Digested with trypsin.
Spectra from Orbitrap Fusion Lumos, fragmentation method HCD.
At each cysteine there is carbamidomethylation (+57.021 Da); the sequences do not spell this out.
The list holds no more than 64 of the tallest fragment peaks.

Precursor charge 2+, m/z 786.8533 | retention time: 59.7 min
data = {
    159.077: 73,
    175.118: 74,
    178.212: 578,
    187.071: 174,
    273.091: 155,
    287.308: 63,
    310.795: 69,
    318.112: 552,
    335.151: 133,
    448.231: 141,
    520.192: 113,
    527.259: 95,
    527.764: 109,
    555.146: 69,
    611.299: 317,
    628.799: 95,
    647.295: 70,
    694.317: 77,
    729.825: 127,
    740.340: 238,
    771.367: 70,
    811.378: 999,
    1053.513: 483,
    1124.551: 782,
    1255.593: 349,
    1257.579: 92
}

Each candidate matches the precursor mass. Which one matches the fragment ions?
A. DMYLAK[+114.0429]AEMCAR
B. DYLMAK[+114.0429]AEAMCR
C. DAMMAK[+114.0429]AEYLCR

Answer: C

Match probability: 99%
Peak annotations: 159.08 = a2; 175.12 = y1; 187.07 = b2; 318.11 = b3; 335.15 = y2; 448.23 = y3; 520.19 = b5; 527.26 = y7^2; 527.76 = y7^2 isotope; 611.30 = y4; 740.34 = y5; 811.38 = y6; 1053.51 = y7; 1124.55 = y8; 1255.59 = y9